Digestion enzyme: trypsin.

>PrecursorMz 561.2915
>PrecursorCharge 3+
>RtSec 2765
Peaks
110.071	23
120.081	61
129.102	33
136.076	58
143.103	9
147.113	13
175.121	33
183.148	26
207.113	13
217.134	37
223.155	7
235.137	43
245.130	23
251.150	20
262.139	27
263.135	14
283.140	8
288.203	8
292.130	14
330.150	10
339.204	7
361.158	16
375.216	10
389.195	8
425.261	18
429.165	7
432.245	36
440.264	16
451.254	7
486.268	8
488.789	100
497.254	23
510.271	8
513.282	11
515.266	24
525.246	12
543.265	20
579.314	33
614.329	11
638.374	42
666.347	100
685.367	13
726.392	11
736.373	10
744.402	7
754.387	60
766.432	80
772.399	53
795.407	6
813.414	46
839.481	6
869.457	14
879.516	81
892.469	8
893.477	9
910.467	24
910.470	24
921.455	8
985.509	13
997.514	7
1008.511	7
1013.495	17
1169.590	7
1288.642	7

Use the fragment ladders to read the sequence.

Precursor at m/z 561.2915 and 3+, hence neutral mass 1680.853 Da.

y series (read from the C-terminus; start 19.018, water plus a proton):
y1 147.113: +128.095 = K
y2 262.139: +115.026 = D
y4 432.245: +170.106 = perhaps A + V, or G + L/I (order unknown)
y5 579.314: +147.069 = F
y6 666.347: +87.033 = S
y7 813.414: +147.067 = F
y8 910.467: +97.053 = P
y ion 1169.590: +259.123 = perhaps C + R, or K + M (order unknown)
Last y ion to whole peptide (MH+): 512.27 = an unresolved gap

For the b series, read from the N-terminus and start from a proton (1.007):
b ion 513.282: +512.275 = an unresolved gap
b ion 614.329: +101.047 = T
b ion 685.367: +71.038 = A
b ion 772.399: +87.032 = S
b ion 869.457: +97.058 = P

Combined: <512.275>TASPFSF<170.106>DK. These steps give only the mass of each gap.

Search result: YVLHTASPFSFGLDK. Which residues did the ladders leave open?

Gap 512.275 -> YVLH (512.275)
Gap 170.106 -> GL (170.106)
Calculated mass 1680.851 Da; observed 1680.853 Da.

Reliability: 99%
Identified fragments: 666.347 is y6, 120.081 is Imm-F, 754.387 is b7-H2O, 136.076 is Imm-Y, 772.399 is b7, 813.414 is y7, 432.245 is y4, 129.102 is y1-H2O, 579.314 is y5, 262.139 is y2, 910.467 is y8, 110.071 is Imm-H, 245.130 is b2-H2O, 251.150 is internal-LH, 869.457 is b8, 292.130 is internal-SFG, 147.113 is y1, 685.367 is b6, 614.329 is b5, 513.282 is b4, 223.155 is internal-LH-CO, 1288.642 is y12-H2O, 1169.590 is y11, 744.402 is a7, 795.407 is y7-H2O